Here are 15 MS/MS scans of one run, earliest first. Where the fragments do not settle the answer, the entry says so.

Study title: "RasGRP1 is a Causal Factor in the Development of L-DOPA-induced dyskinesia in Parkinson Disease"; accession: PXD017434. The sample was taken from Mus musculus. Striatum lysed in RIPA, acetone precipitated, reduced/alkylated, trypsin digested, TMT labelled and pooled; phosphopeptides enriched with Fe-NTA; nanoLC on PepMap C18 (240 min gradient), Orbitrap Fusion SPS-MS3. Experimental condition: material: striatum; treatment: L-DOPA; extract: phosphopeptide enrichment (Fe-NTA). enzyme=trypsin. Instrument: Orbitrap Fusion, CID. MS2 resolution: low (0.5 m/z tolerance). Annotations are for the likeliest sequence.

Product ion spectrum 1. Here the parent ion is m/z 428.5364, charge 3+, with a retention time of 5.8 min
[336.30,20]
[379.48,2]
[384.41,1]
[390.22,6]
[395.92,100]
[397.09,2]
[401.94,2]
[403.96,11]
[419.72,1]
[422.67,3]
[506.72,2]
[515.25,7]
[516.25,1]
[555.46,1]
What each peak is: y5++ at 336.30, b3-H3PO4 at 515.25, b5-H2O++ at 403.96, b7-H3PO4++ at 506.72, prec-H3PO4+++ at 395.92, prec-H2O+++ at 422.67, b3-H3PO4 isotope at 516.25
Match: (tmt)-SES(ph)PNRER
Reliability: moderate
Next best: (tmt)-S(ph)ESPNRER [very low]
The site of the modification is ambiguous.

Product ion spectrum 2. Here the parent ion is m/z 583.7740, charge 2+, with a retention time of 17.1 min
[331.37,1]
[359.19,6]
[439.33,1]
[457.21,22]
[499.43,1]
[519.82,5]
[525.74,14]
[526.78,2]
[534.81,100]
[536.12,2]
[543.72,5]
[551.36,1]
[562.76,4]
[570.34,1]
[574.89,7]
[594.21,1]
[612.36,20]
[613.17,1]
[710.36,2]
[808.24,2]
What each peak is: y4 at 457.21, y7 at 808.24, b1 at 359.19, b4-H3PO4 at 612.36, prec-H3PO4++ at 534.81, prec-H2O++ at 574.89
Match: (tmt)-EPSS(ph)PQGR
Reliability: high
Next best: (tmt)-EPS(ph)SPQGR [very low]
The site of the modification is ambiguous.

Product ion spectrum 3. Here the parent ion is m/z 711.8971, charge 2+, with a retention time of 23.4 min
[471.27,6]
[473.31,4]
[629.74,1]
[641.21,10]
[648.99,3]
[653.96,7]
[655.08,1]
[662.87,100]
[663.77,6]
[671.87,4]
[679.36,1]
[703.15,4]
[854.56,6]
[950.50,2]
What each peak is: y2 at 473.31, y5 at 854.56, b6 at 950.50, b3-H3PO4 at 471.27, prec-H3PO4++ at 662.87, prec-H2O++ at 703.15
Match: (tmt)-ATS(ph)PQRPK(tmt)
Reliability: moderate
Next best: (tmt)-AT(ph)SPQRPK(tmt) [very low]
The site of the modification is ambiguous.

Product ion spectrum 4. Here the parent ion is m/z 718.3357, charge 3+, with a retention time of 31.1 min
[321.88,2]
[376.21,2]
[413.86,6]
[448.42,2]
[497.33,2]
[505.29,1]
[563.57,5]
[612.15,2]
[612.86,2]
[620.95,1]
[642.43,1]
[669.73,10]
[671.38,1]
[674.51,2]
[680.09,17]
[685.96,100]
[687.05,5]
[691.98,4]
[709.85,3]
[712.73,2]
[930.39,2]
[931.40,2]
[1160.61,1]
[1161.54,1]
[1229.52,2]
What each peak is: y1 at 376.21, y2 at 505.29, y5++ at 413.86, y9++ at 669.73, b7 at 930.39, b9 at 1160.61, y8-H3PO4++ at 563.57, b10-H3PO4 at 1229.52, prec-H3PO4+++ at 685.96
Match: (tmt)-TGNNQADTES(ph)PSHEK(tmt)
Reliability: very high

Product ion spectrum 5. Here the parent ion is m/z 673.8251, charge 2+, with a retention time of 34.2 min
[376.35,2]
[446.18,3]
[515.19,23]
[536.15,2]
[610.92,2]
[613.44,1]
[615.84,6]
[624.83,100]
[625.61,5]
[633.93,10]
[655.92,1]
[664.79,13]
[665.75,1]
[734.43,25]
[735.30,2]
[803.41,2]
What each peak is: y1 at 376.35, y4 at 734.43, b2 at 446.18, y5-H3PO4 at 803.41, b3-H3PO4 at 515.19, prec-H3PO4++ at 624.83, prec-H2O++ at 664.79, y4 isotope at 735.30
Match: (tmt)-SES(ph)PTC(cam)K(tmt)
Reliability: very high

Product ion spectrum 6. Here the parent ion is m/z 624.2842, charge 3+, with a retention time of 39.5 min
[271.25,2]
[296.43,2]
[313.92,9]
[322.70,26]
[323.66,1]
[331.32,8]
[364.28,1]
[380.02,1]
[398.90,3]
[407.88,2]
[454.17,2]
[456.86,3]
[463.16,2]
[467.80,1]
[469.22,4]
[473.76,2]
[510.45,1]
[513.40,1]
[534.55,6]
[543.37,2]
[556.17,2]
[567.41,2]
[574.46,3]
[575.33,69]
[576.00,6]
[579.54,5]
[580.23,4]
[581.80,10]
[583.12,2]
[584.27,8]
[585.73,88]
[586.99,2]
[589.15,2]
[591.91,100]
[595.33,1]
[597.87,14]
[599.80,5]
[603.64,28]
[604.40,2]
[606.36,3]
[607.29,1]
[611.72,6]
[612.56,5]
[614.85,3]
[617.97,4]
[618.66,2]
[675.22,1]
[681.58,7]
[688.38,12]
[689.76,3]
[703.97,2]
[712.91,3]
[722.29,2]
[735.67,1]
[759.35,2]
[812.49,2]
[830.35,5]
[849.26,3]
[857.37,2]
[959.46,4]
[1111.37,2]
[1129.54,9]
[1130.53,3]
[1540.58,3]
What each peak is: y2 at 331.32, y5++ at 322.70, y7++ at 456.86, b4 at 688.38, b6 at 830.35, b7 at 959.46, b12 at 1540.58, b13++ at 849.26, y7-H3PO4++ at 407.88, b9-H3PO4 at 1129.54, y5-H2O++ or y2-NH3 at 313.92, prec-H3PO4+++ at 591.91, b9-H3PO4 isotope at 1130.53
Match: (tmt)-DEVDAAEST(ph)PTDRR
Reliability: moderate
Next best: (tmt)-DEVDAAES(ph)TPTDRR [very low]; (tmt)-DEVDAAESTPT(ph)DRR [very low]
The site of the modification is ambiguous.

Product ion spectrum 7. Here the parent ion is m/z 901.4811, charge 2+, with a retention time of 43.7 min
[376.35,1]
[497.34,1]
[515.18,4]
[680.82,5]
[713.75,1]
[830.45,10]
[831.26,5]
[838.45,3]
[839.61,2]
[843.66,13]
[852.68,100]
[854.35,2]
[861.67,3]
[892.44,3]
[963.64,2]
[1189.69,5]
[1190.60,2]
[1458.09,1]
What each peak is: y1 at 376.35, y6 at 1189.69, y8-H3PO4++ at 680.82, b3-H3PO4 at 515.18, prec-H3PO4++ at 852.68, prec-H2O++ at 892.44, y6 isotope at 1190.60
Match: (tmt)-DTS(ph)PEK(tmt)TEK(tmt)
Reliability: high
Next best: (tmt)-DT(ph)SPEK(tmt)TEK(tmt) [very low]
The site of the modification is ambiguous.

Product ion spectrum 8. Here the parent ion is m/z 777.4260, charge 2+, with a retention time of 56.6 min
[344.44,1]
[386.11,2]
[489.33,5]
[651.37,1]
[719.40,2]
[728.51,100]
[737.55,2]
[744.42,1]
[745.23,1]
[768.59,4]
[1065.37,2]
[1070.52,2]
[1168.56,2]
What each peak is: y2 at 489.33, b7 at 1065.37, y8-H3PO4 at 1070.52, b4-H3PO4 at 651.37, prec-H3PO4++ at 728.51, prec-H2O++ at 768.59
Match: (tmt)-RPS(ph)VNSDLK(tmt)
Reliability: low
Next best: (tmt)-RPSVNS(ph)DLK(tmt) [very low]
The site of the modification is ambiguous.

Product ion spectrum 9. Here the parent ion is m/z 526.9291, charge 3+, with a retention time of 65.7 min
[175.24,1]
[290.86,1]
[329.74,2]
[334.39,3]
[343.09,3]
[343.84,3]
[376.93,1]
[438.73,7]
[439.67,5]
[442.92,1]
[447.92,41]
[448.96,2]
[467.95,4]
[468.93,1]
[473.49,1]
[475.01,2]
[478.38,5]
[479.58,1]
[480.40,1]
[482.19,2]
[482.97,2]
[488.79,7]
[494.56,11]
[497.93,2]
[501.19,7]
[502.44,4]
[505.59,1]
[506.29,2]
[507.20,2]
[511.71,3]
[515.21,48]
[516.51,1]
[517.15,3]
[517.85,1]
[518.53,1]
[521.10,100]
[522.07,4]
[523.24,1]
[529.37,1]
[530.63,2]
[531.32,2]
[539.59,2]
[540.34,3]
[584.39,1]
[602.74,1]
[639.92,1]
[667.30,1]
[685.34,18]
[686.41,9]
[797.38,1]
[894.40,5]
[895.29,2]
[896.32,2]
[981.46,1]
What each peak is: y8 at 894.40, y8++ at 447.92, y10++ at 539.59, b3 at 501.19, b5 at 685.34, y8-H2O++ at 438.73, prec-H3PO4+++ at 494.56, prec-H2O+++ at 521.10, b5 isotope at 686.41, y8 isotope at 895.29
Match: (tmt)-SPSPSPTS(ph)PGSLR
Reliability: moderate
Next best: (tmt)-SPSPSPT(ph)SPGSLR [very low]
The site of the modification is ambiguous.

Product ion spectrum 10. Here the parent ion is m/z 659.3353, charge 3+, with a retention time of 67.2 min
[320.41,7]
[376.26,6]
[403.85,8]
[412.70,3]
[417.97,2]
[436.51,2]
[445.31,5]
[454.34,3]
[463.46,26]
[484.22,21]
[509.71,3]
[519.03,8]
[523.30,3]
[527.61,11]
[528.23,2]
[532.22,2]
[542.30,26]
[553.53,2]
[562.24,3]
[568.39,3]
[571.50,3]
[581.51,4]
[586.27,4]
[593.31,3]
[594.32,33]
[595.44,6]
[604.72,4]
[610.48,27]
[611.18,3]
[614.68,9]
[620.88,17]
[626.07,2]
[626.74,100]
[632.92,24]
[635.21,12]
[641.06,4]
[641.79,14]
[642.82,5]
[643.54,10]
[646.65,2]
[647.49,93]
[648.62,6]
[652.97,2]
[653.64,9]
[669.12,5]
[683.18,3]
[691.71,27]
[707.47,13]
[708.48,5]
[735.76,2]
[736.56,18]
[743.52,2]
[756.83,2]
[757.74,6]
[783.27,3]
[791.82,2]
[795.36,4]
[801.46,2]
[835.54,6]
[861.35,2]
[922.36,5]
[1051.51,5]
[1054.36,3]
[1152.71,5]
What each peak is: y1 at 376.26, y3 at 594.32, y4 at 707.47, y5 at 835.54, y7 at 1051.51, y8 at 1152.71, b7 at 1054.36, b7++ at 527.61, b8++ at 571.50, b9++ at 635.21, b10++ at 691.71, b3-H3PO4 at 542.30, b4-H3PO4++ at 320.41, b9-H3PO4++ at 586.27, y2 or b6++ at 463.46, prec-H3PO4+++ at 626.74, prec-H2O+++ at 653.64, y3 isotope at 595.44
Match: (tmt)-SRS(ph)PSTESQLMSK(tmt)
Reliability: moderate
Next best: (tmt)-S(ph)RSPSTESQLMSK(tmt) [very low]
The site of the modification is ambiguous.

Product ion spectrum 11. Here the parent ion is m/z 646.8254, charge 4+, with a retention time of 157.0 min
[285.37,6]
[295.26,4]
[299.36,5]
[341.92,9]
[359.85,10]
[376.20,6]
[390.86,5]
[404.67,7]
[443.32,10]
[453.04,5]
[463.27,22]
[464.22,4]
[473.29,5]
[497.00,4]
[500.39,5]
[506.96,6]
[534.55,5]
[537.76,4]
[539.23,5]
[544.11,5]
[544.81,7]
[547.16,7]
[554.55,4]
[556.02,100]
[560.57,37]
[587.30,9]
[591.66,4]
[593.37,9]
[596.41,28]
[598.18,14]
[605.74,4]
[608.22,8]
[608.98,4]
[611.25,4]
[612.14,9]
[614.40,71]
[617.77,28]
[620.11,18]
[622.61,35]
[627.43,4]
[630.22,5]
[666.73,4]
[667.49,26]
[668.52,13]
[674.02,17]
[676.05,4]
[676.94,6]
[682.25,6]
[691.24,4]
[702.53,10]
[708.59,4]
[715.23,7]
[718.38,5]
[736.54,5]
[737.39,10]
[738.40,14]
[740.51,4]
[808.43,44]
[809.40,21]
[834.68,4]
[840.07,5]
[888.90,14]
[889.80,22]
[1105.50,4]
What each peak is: y1 at 376.20, y2 at 463.27, y5 at 718.38, y5++ at 359.85, y6++ at 443.32, y8++ at 556.02, y9++ at 620.11, y11++ at 740.51, y14++ at 888.90, b3 at 598.18, b5 at 808.43, b8 at 1105.50, b9++ at 617.77, b10++ at 674.02, y10-H3PO4++ at 627.43, y10-H2O++ at 667.49, y14-H3PO4++ at 840.07, b12-H3PO4++ at 737.39, prec-H3PO4++++ at 622.61, y2 isotope at 464.22, b5 isotope at 809.40
Match: (tmt)-SNS(ph)PLPSIQLQPQS(ph)PSASK(tmt)
Reliability: moderate
Next best: (tmt)-S(ph)NSPLPSIQLQPQS(ph)PSASK(tmt) [very low]
The site of the modification is ambiguous.

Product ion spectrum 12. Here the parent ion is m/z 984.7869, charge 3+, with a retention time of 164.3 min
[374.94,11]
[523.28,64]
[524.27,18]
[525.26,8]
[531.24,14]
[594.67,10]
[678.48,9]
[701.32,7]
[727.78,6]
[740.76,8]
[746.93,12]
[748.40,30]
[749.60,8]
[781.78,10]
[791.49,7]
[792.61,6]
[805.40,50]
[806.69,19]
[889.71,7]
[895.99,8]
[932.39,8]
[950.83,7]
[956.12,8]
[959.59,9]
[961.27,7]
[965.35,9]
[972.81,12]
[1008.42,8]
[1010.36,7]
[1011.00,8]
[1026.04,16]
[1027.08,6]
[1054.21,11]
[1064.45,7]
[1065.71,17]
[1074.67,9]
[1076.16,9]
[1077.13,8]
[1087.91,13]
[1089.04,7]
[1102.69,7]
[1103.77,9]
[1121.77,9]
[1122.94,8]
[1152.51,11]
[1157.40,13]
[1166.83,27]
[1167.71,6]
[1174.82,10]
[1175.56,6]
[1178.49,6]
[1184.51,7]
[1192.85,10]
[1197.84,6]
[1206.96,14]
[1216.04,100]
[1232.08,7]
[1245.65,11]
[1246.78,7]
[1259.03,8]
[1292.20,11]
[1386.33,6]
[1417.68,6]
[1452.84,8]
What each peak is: y5 at 523.28, y8 at 748.40, y8++ at 374.94, y9 at 805.40, b3 at 531.24, b4 at 678.48, b5 at 791.49, b9 at 1245.65, b11 at 1417.68, b19++ at 1074.67, y26-H2O++ at 1259.03, b19-H2O++ at 1065.71, b20-H3PO4++ at 1054.21, b21-H3PO4++ at 1102.69, b23-H3PO4++ at 1166.83, b26-H3PO4++ at 1292.20, y5 isotope at 524.27, b9 isotope at 1246.78
Match: (tmt)-STLFLS(ph)TDAGDEDGGDSGLGPGAPPGPR
Reliability: moderate
Next best: (tmt)-STLFLST(ph)DAGDEDGGDSGLGPGAPPGPR [very low]
The site of the modification is ambiguous.

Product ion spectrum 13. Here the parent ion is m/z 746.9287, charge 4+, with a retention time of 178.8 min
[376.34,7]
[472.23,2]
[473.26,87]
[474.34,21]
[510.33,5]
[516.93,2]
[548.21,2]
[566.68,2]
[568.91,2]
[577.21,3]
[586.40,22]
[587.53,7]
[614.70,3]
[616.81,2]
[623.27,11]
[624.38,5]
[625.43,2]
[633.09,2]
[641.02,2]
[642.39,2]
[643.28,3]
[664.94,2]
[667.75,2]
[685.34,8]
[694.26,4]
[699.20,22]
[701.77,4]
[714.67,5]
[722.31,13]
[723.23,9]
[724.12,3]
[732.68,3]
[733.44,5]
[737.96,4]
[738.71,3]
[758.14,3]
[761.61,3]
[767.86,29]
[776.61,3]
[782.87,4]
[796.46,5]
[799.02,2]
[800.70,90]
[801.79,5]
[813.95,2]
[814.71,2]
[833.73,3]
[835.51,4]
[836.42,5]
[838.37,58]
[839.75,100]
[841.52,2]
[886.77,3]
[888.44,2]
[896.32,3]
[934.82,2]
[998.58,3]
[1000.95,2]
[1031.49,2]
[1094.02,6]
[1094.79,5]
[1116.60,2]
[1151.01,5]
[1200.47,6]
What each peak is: y1 at 376.34, y2 at 473.26, y3 at 586.40, y4 at 685.34, b8++ at 699.20, b11++ at 839.75, prec-H3PO4++++ at 722.31, y2 isotope at 474.34, y3 isotope at 587.53
Match: (tmt)-SVS(ph)LVK(tmt)DEPALPPEGELVLPK(tmt)
Reliability: low
Next best: (tmt)-S(ph)VSLVK(tmt)DEPALPPEGELVLPK(tmt) [low]
The site of the modification is ambiguous.

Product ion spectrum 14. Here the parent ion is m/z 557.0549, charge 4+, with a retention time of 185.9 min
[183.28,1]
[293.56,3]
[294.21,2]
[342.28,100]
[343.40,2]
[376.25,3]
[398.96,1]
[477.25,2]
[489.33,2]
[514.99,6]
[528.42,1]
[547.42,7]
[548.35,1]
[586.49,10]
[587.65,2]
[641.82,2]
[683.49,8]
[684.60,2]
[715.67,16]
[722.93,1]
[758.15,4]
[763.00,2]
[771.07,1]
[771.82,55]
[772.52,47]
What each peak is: y1 at 376.25, y2 at 489.33, y3 at 586.49, y3++ at 293.56, y4 at 683.49, y4++ at 342.28, b9++ at 641.82, b10++ at 715.67, b11++ at 771.82, y3 isotope at 587.65, y4 isotope at 684.60
Match: (tmt)-RDSLDLAS(ph)DFLPPIK(tmt)
Reliability: high

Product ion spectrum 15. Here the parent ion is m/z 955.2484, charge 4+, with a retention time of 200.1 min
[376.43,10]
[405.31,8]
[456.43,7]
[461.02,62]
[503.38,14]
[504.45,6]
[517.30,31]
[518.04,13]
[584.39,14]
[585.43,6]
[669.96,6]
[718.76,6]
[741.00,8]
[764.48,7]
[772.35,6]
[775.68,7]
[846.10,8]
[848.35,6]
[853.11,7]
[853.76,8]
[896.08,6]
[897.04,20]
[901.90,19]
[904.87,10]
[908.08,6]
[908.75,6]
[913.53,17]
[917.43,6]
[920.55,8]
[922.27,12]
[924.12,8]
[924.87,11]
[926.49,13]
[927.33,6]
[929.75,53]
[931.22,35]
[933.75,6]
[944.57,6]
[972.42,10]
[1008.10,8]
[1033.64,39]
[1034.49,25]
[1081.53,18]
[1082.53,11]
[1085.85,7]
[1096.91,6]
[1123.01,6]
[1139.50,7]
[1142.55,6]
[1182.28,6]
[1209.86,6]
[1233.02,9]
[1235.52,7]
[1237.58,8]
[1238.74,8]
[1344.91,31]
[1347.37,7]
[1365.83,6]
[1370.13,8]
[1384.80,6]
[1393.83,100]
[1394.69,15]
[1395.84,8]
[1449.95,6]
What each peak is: y6 at 772.35, y9 at 1081.53, y11 at 1237.58, y24++ at 1344.91, y24+++ at 897.04, y26++ at 1449.95, b2 at 456.43, b3 at 584.39, b6 at 920.55, b6++ at 461.02, b7 at 1033.64, b7++ at 517.30, b16++ at 1008.10, b23+++ at 913.53, y11-H3PO4 at 1139.50, prec-H3PO4++++ at 931.22, b3 isotope at 585.43, b7 isotope at 1034.49
Match: (tmt)-LIQHAQIPPEDSEIITNMAHLGVPIVTDS(ph)TLR
Reliability: low
Next best: (tmt)-LIQHAQIPPEDSEIITNMAHLGVPIVTDST(ph)LR [very low]; (tmt)-LIQHAQIPPEDSEIITNMAHLGVPIVT(ph)DSTLR [very low]
The site of the modification is ambiguous.